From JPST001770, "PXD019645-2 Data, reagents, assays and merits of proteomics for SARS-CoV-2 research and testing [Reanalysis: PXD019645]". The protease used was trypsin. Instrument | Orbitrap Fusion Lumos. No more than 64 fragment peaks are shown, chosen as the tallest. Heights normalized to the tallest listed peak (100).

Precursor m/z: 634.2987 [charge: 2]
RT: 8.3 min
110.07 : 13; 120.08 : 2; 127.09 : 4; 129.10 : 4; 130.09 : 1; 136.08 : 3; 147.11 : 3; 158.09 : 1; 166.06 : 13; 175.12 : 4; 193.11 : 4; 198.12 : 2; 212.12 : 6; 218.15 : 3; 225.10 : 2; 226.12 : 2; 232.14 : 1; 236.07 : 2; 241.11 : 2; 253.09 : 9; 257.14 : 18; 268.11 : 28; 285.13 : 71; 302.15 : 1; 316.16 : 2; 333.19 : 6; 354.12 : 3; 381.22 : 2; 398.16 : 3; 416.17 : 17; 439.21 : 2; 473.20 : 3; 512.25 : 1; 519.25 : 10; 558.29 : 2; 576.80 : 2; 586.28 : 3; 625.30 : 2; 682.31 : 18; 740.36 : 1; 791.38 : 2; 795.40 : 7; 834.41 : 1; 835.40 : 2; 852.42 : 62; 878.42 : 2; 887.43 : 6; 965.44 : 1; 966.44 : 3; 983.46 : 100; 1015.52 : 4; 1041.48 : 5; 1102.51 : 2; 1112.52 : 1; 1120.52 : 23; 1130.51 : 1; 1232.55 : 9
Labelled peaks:
* 175.12 = y(1) +R
* 232.14 = y(2) +G
* 333.19 = y(3) +T
* 519.25 = y(5) +GE
* 682.31 = y(6) +Y
* 795.40 = y(7) +L
* 852.42 = y(8) +G
* 983.46 = y(9) +M
* 1120.52 = y(10) +H
* 285.13 = b(2) +FH
* 416.17 = b(3) +M
* 473.20 = b(4) +G
* 586.28 = b(5) +L
* 158.09 = y(1)-NH3
* 316.16 = y(3)-NH3
* 834.41 = y(8)-H2O
* 835.40 = y(8)-NH3
* 965.44 = y(9)-H2O
* 966.44 = y(9)-NH3
* 1102.51 = y(10)-H2O
* 398.16 = b(3)-H2O
* 257.14 = a(2)
* 558.29 = a(5)
* 302.15 = internal MGL
* 439.21 = internal HMGL
* 110.07 = imm H
* 120.08 = imm F
* 136.08 = imm Y
Ranking:
1. FHMGLYGETGR, high, 99%
Modifications: none
Precursor mass error: +1.0 ppm
Bonds covered: 9 of 10
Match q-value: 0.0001
Order not fixed by the main ion series: G7-E8